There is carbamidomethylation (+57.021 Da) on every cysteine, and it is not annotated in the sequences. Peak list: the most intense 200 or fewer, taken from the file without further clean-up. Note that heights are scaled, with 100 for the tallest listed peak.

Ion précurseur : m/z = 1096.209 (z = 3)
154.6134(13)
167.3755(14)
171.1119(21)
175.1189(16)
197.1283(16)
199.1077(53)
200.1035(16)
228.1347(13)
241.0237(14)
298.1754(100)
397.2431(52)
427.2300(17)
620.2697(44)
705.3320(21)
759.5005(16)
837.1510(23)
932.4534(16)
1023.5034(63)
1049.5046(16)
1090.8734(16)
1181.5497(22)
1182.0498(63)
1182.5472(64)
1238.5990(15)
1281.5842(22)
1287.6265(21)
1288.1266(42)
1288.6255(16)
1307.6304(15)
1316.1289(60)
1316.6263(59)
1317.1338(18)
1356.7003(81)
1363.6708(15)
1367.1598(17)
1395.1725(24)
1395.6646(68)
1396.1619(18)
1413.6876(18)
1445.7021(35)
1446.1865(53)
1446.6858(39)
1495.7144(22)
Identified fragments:
  175.1189 y1+
  705.3320 y7+
  932.4534 y9+
  1281.5842 y12+
  1287.6265 y24++
  1316.1289 y25++
  1395.1725 y27++
  1445.7021 y28++
  199.1077 b2+
  298.1754 b3+
  397.2431 b4+
  1307.6304 y25-NH3++
  1413.6876 y28-CH4SO++
  1367.1598 b27-NH3++
  171.1119 a2+
  197.1283 internal PV
  228.1347 internal LN
  1288.1266 y24++ isotope
  1288.6255 y24++ 2nd isotope
  1316.6263 y25++ isotope
  1317.1338 y25++ 2nd isotope
  1395.6646 y27++ isotope
  1396.1619 y27++ 2nd isotope
Call: TPVVTGTGPNFSLGELQGHLAYDLNPASAGM(ox)R (confidence 0.90)
Chemical formula: C143H224N40O47S; Theoretical neutral mass: 3285.6088 Da; Matched intensity: 54%; Bonds covered: 10 of 31; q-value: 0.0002; Organism: Mus musculus; Measured neutral mass: 3285.605 Da

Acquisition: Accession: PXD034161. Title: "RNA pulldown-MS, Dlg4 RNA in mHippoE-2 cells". Species: Mus musculus. Sample conditions: strain: mHippoE-2; material: hippocampal cell line lysate; extract: RNA pulldown, streptavidin-agarose, biotin elution. Digestion protease: trypsin. Instrument: Q Exactive HF.